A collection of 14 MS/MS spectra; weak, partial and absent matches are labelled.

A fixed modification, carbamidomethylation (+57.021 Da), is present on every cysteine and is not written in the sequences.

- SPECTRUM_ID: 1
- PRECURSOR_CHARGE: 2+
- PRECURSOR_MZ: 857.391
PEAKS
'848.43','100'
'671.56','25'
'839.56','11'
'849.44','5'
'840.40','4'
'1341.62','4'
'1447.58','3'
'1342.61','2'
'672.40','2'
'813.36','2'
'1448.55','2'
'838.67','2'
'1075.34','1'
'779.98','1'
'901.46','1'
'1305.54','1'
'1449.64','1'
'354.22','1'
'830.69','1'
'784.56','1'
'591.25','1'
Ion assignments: 813.36 -> y7, 1447.58 -> y13, 1448.55 -> y13 isotope
Plausible peptides: {"HQAATEYVNAGTCYK isolated at M+1": 0.85}
Modifications: only the fixed ones
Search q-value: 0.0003

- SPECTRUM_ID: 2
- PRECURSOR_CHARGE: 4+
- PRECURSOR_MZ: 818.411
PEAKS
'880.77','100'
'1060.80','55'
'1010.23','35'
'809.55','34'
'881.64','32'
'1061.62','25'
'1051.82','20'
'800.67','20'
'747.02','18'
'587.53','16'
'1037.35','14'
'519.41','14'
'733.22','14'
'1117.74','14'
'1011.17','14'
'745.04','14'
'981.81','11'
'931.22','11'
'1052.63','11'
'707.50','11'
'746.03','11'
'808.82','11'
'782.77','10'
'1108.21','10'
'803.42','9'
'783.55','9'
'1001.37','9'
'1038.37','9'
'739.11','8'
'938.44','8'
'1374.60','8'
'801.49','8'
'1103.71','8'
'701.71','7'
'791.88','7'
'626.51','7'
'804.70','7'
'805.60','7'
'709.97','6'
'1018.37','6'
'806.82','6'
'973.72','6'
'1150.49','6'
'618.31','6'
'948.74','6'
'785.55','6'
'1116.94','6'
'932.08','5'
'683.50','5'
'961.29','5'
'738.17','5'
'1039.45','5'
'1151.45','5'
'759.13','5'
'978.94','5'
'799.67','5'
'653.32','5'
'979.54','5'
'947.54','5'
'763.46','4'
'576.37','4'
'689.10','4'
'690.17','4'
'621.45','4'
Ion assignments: 519.41 -> b9 2+, 626.51 -> b11 2+, 880.77 -> y16 2+, 938.44 -> b8, 1010.23 -> y19 2+, 1037.35 -> b9, 1038.37 -> b9 isotope, 1060.80 -> y20 2+, 1117.74 -> y21 2+, 1150.49 -> b10, 1151.45 -> b10 isotope
Plausible peptides: {"SDHSYAYNVITGTTPVVVHGN(deam)GPIKPEFNR": 0.45, "SDHSYAYNVITGTTPVVVHGNGPIKPEFN(deam)R": 0.30}

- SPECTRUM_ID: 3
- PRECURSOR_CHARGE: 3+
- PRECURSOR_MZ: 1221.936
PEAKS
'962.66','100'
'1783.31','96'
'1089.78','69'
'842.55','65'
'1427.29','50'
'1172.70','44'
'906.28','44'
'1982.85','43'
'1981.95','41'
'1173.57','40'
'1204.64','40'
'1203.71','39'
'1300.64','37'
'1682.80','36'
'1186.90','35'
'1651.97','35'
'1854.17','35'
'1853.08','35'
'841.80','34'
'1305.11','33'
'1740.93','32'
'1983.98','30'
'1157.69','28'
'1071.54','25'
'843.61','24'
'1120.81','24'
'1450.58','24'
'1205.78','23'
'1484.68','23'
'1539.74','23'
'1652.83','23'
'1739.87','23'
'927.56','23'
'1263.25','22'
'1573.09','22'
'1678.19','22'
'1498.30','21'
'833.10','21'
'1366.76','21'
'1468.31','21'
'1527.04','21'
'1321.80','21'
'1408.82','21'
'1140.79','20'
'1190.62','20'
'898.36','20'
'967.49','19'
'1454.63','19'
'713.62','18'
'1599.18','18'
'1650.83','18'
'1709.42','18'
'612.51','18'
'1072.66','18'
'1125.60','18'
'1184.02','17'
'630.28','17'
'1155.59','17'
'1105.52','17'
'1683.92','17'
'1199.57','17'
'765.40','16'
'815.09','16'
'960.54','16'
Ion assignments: 612.51 -> b5, 833.10 -> y16-H2O 2+, 841.80 -> y16 2+, 906.28 -> y17 2+, 962.66 -> y18 2+, 1155.59 -> y11-NH3, 1172.70 -> y11, 1173.57 -> y11 isotope, 1300.64 -> y12, 1366.76 -> b12, 1682.80 -> y16, 1683.92 -> y16 isotope, 1739.87 -> b15, 1853.08 -> b16, 1854.17 -> b16 isotope
Plausible peptides: {"LQELQGQNDLNIMEIIQGPEVQGNDEQGPINTK isolated at M+1": 0.25, "LQELQGQNDLNIMEIIQ(deam)GPEVQGNDEQGPINTK": 0.20, "LQELQGQNDLN(deam)IMEIIQGPEVQGNDEQGPINTK": 0.15, "LQELQGQN(deam)DLNIMEIIQGPEVQGNDEQGPINTK": 0.10}

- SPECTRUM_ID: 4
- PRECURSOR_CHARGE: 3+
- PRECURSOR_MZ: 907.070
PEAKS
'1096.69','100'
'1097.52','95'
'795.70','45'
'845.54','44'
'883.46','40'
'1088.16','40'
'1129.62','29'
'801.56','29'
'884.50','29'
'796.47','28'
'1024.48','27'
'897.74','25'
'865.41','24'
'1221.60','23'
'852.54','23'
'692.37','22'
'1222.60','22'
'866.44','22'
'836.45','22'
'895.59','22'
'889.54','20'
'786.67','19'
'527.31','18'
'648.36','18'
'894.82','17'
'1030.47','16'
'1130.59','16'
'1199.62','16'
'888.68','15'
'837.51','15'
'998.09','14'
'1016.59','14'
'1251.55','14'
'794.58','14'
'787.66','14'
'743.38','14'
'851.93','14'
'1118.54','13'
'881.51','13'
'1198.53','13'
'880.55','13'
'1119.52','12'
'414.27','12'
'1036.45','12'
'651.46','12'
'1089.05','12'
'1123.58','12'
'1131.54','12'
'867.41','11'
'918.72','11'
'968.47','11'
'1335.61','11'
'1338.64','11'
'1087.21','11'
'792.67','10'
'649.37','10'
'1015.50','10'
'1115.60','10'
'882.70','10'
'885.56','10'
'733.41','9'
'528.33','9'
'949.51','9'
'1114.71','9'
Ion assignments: 414.27 -> b3, 527.31 -> b4, 648.36 -> y6, 649.37 -> y6 isotope, 651.46 -> y12 2+, 795.70 -> y14 2+, 845.54 -> y15 2+, 852.54 -> y8, 883.46 -> b7, 884.50 -> b7 isotope, 968.47 -> y17 2+, 1015.50 -> y9, 1030.47 -> b8, 1036.45 -> b17 2+, 1088.16 -> y19-H2O 2+, 1096.69 -> y19 2+, 1115.60 -> b19 2+, 1129.62 -> b9, 1130.59 -> b9 isotope
Plausible peptides: {"LWNLPCVFVCENN(deam)GYGM(ox)GTSVER": 0.85, "LWNLPCVFVCEN(deam)NGYGM(ox)GTSVER": 0.15}
Modifications: deamidation on N13 and oxidation on M17

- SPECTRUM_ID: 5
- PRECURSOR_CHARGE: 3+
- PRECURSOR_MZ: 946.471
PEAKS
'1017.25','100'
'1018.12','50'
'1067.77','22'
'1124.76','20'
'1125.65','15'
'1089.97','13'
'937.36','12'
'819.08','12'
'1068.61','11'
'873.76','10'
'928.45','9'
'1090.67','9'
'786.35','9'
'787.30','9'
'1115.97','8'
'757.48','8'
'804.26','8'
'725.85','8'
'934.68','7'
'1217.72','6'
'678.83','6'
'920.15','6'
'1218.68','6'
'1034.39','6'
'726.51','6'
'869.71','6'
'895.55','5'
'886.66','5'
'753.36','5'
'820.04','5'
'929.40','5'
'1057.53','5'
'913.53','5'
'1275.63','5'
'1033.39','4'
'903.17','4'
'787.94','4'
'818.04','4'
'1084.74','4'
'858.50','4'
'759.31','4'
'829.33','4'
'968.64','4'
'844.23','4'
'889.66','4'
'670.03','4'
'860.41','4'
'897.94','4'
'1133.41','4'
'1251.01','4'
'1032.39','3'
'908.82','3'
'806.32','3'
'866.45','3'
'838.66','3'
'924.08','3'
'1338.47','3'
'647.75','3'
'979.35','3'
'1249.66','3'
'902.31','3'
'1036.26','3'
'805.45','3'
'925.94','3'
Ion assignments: 753.36 -> y6, 786.35 -> b7-H2O, 804.26 -> b7, 805.45 -> b7 isotope, 819.08 -> y14 2+, 968.64 -> y17 2+, 1017.25 -> y18 2+, 1067.77 -> y19 2+, 1124.76 -> y20 2+, 1217.72 -> y21 2+
Plausible peptides: {"ISSDWNTPPTTSVRPPTFVYPGFNR isolated at M+1": 0.70, "ISSDWN(deam)TPPTTSVRPPTFVYPGFNR": 0.15}

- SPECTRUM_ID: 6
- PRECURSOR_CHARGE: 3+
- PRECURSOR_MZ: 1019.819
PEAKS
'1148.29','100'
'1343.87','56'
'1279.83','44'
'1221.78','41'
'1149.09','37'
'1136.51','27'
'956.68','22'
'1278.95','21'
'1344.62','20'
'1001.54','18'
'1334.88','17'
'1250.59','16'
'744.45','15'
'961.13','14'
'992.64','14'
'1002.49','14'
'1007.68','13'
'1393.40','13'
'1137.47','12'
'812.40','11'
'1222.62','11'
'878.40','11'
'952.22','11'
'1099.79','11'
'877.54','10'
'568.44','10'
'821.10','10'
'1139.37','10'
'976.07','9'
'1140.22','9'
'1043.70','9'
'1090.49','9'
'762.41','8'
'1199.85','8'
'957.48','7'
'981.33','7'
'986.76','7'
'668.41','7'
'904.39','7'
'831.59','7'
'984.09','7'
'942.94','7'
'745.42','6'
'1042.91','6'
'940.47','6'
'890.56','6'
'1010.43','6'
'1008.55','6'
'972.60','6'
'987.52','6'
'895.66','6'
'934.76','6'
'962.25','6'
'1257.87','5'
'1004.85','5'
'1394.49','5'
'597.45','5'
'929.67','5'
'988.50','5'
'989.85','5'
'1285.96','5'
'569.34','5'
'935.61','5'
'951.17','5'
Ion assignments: 568.44 -> y5, 569.34 -> y5 isotope, 744.45 -> b7-H2O, 745.42 -> b7-H2O isotope, 762.41 -> b7, 812.40 -> y7, 821.10 -> y14 2+, 877.54 -> y15 2+, 940.47 -> y8, 952.22 -> b17-H2O 2+, 961.13 -> b17 2+, 972.60 -> b9, 992.64 -> y17 2+, 1042.91 -> y18 2+, 1090.49 -> y19-H2O 2+, 1099.79 -> y19 2+, 1136.51 -> y10, 1137.47 -> y10 isotope, 1148.29 -> y20 2+, 1221.78 -> y21 2+, 1250.59 -> y11, 1278.95 -> y22 2+, 1343.87 -> y23 2+, 1393.40 -> y24 2+
Plausible peptides: {"LGTVEDFPLTDDLKDFNPVQEDSYGNK isolated at M+1": 0.99}
Modifications: none
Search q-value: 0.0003

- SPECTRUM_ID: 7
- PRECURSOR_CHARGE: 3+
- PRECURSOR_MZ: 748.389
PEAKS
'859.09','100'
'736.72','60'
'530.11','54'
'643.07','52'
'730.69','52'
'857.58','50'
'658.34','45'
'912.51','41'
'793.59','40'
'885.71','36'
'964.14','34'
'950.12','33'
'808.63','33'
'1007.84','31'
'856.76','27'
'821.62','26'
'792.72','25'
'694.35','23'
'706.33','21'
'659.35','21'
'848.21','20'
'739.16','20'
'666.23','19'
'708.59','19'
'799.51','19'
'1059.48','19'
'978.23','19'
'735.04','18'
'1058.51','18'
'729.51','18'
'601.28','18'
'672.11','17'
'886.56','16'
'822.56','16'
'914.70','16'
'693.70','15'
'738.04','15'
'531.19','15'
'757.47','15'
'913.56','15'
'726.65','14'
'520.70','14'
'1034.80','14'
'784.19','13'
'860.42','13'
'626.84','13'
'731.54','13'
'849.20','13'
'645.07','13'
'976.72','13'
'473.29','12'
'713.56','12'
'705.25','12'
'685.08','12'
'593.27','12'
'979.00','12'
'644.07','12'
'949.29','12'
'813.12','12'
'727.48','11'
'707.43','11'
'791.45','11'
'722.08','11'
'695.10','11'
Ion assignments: 473.29 -> y5, 530.11 -> y6, 531.19 -> y6 isotope, 601.28 -> y7, 645.07 -> y14 2+ or b11 2+, 658.34 -> y8, 659.35 -> y8 isotope, 694.35 -> b12 2+, 757.47 -> y9, 793.59 -> b14 2+, 821.62 -> y17 2+, 857.58 -> b16 2+, 885.71 -> b17 2+, 914.70 -> b18 2+, 950.12 -> b19 2+
Plausible peptides: {"Q(deam)YPVIDHTFDAVVVGAGGAGLR": 0.55, "QYPVIDHTFDAVVVGAGGAGLR isolated at M+1": 0.25}

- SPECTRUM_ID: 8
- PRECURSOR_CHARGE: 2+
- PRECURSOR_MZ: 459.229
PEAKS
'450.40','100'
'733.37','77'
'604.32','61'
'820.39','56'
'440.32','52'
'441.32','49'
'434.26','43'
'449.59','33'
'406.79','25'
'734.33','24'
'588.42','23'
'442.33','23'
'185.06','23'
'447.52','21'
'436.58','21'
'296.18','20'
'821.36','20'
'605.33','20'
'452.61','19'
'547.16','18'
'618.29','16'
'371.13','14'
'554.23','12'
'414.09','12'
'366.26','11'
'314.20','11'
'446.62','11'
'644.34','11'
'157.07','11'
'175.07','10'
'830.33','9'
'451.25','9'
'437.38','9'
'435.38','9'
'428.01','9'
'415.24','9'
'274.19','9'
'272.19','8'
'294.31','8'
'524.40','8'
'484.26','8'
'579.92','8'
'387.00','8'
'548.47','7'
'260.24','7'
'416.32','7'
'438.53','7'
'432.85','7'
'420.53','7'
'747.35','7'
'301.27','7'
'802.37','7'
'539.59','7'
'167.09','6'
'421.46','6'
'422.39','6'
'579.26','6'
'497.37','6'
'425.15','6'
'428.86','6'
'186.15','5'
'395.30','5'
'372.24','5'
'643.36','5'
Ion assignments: 157.07 -> a2 or y1-H2O, 167.09 -> b2-H2O, 175.07 -> y1, 185.06 -> b2, 274.19 -> y2, 296.18 -> b3-H2O, 314.20 -> b3, 371.13 -> b4, 434.26 -> y3, 435.38 -> y3 isotope, 450.40 -> p-H2O 2+, 484.26 -> b5, 547.16 -> y4, 604.32 -> y5, 605.33 -> y5 isotope, 644.34 -> b6, 733.37 -> y6, 734.33 -> y6 isotope, 802.37 -> y7-H2O, 820.39 -> y7, 821.36 -> y7 isotope
Plausible peptides: {"PSEGICVR": 0.99}
Modifications: only the fixed ones
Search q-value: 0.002

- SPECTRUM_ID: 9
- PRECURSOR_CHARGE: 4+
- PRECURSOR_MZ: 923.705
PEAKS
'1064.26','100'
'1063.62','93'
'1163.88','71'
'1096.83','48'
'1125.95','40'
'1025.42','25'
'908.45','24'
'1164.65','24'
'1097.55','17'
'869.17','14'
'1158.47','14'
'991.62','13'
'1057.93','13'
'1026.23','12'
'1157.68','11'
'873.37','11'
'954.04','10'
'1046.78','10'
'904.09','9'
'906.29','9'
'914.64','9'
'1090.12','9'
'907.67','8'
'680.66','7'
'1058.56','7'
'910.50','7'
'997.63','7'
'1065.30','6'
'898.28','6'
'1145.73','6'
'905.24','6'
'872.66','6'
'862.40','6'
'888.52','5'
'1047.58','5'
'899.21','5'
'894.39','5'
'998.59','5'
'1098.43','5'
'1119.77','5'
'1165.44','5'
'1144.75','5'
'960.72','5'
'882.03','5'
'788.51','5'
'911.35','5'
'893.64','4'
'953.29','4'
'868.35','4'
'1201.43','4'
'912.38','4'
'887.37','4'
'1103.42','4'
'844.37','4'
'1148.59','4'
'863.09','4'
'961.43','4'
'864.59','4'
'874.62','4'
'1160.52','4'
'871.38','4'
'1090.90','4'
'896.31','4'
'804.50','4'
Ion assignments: 991.62 -> y28 3+, 997.63 -> y9, 998.59 -> y9 isotope, 1025.42 -> y29 3+, 1046.78 -> y20 2+, 1063.62 -> y30 3+, 1096.83 -> y31 3+, 1125.95 -> y32 3+, 1144.75 -> y10, 1157.68 -> b23-H2O 2+ or y33-H2O 3+, 1163.88 -> y33 3+
Plausible peptides: {"TTNSVDTNSSVENHIGDGDSSVDSKFPIEVVTIVK isolated at M+1": 0.80}

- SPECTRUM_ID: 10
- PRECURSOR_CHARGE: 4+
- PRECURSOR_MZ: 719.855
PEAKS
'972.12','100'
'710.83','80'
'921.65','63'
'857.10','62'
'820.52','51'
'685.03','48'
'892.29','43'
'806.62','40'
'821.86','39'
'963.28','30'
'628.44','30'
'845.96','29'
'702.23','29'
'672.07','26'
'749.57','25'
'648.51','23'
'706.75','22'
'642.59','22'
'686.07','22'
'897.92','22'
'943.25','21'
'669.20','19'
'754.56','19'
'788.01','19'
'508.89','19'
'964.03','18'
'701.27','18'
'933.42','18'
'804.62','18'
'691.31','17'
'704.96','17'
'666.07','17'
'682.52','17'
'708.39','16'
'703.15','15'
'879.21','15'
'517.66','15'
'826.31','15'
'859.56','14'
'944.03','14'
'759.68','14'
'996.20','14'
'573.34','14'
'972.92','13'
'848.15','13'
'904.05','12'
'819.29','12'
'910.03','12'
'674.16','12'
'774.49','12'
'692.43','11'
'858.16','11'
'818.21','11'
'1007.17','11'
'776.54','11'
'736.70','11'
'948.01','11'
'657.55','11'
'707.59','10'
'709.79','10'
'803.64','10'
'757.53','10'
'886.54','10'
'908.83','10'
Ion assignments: 685.03 -> y11 2+, 691.31 -> b6, 749.57 -> y12 2+, 754.56 -> b13 2+, 806.62 -> y13 2+, 820.52 -> b7, 857.10 -> y14 2+, 904.05 -> b16 2+, 921.65 -> y15 2+ or y23 3+, 933.42 -> b8, 972.12 -> y16 2+
Plausible peptides: {"LASQYQEITETNEIADFLVNHFHR isolated at M+1": 0.95}
Modifications: none
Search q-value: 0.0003

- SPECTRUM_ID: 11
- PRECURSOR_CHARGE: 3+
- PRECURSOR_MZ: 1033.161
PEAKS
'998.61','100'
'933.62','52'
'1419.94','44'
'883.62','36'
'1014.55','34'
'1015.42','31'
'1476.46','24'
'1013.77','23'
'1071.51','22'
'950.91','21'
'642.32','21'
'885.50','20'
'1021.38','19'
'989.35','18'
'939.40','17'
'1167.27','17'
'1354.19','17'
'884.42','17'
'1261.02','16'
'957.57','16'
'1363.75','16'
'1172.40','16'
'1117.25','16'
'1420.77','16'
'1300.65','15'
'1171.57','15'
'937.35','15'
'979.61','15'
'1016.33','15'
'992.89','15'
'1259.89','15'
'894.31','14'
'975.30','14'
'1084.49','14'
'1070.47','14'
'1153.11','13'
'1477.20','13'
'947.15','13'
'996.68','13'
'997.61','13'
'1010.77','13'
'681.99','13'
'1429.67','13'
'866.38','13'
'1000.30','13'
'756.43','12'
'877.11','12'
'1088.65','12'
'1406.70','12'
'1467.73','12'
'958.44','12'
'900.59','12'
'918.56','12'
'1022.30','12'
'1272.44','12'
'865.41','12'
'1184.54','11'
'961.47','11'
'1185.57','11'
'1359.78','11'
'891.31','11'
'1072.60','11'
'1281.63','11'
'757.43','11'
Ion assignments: 642.32 -> y6, 756.43 -> y7, 865.41 -> b8, 885.50 -> y8, 957.57 -> b19 2+, 1014.55 -> y9, 1088.65 -> y21 2+, 1117.25 -> y22 2+, 1171.57 -> b23 2+, 1184.54 -> y11, 1281.63 -> b13 or y12-H2O, 1419.94 -> b28 2+, 1476.46 -> b29 2+
Plausible peptides: {"SFMGPVM(ox)VGSSQGGMSIEDVAQ(deam)ENPTAILK": 0.35, "SFM(ox)GPVMVGSSQGGMSIEDVAQ(deam)ENPTAILK": 0.25, "SFM(ox)GPVMVGSSQ(deam)GGMSIEDVAQENPTAILK": 0.15, "SFM(ox)GPVMVGSSQGGMSIEDVAQENPTAILK isolated at M+1": 0.05}

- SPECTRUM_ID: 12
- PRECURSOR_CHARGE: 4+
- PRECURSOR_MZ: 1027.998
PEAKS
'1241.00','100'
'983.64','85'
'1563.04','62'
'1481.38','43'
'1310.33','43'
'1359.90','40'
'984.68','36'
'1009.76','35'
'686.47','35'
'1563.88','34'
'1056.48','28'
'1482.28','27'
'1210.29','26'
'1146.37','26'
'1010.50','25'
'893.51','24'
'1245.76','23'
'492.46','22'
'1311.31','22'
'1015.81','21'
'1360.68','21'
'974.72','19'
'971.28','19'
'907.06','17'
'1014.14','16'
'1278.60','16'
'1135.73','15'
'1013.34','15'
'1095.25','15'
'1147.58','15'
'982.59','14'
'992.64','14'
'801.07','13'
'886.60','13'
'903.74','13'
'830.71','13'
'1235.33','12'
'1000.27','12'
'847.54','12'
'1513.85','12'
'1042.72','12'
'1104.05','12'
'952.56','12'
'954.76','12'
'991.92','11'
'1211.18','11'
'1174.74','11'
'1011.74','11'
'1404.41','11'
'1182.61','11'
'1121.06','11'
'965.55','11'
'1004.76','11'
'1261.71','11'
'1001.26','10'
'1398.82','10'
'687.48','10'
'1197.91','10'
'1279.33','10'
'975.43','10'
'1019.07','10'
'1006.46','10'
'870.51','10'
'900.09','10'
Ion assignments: -
Plausible peptides: no reliable match

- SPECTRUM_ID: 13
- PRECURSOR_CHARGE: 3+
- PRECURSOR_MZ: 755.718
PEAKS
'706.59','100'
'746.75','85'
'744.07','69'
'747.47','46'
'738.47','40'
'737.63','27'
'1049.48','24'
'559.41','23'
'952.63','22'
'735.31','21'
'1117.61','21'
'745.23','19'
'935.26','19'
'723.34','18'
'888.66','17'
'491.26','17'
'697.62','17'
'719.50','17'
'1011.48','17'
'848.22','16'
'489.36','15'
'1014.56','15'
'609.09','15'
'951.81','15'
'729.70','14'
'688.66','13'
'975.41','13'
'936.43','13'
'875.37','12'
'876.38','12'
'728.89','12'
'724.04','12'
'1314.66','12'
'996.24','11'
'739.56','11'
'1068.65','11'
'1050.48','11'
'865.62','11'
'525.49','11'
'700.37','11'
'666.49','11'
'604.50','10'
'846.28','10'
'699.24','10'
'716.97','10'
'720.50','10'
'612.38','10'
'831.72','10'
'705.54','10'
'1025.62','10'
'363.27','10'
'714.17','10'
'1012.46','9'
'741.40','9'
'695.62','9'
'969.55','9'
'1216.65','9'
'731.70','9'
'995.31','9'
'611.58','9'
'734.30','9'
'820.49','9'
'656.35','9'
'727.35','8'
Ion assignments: 363.27 -> y3, 491.26 -> y4, 525.49 -> y9 2+, 559.41 -> b10 2+, 604.50 -> y5, 609.09 -> b11 2+, 705.54 -> y6, 723.34 -> b13 2+, 820.49 -> y7, 831.72 -> b15 2+, 875.37 -> b8, 935.26 -> y8, 936.43 -> y8 isotope, 1049.48 -> y9, 1050.48 -> y9 isotope, 1117.61 -> b10, 1216.65 -> b11
Plausible peptides: {"KLVNEAGYLEVNN(deam)DTLQSTR": 0.55, "KLVNEAGYLEVN(deam)NDTLQSTR": 0.40}

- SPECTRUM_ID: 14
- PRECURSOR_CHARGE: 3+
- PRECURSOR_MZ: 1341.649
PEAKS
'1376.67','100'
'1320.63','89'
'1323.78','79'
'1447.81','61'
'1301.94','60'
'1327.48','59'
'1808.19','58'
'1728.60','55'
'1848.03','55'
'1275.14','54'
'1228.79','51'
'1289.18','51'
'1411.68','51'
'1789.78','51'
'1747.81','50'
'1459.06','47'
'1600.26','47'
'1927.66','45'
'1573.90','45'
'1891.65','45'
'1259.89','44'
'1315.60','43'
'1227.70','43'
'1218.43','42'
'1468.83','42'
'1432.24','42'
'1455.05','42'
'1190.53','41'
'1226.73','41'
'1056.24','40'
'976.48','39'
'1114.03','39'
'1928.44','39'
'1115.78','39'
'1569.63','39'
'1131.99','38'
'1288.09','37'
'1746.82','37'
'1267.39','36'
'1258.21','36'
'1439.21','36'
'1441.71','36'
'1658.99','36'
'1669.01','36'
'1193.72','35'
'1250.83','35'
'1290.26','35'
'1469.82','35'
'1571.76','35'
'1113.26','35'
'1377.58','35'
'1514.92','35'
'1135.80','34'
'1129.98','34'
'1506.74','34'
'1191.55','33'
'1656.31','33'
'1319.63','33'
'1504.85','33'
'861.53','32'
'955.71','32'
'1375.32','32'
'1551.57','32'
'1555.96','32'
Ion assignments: 861.53 -> y8, 976.48 -> y9, 1131.99 -> y21 2+, 1190.53 -> y11, 1191.55 -> y11 isotope, 1319.63 -> y12, 1327.48 -> y24 2+, 1376.67 -> y13, 1377.58 -> y13 isotope, 1504.85 -> y14, 1746.82 -> b31 2+, 1747.81 -> y16, 1891.65 -> y34 2+
Plausible peptides: {"QLESDILDVN(deam)EIFKDLATMVNEQGETIDSIEGNVDK": 0.30, "QLESDILDVNEIFKDLATMVNEQGETIDSIEGNVDK isolated at M+1": 0.20, "Q(deam)LESDILDVNEIFKDLATMVNEQGETIDSIEGNVDK": 0.20, "QLESDILDVNEIFKDLATMVN(deam)EQGETIDSIEGNVDK": 0.05}

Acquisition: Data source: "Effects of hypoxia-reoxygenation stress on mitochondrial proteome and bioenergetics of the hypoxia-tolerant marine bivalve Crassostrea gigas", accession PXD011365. Sample species: Magallana gigas. Protease: trypsin. Fragment tolerance: 0.5 m/z.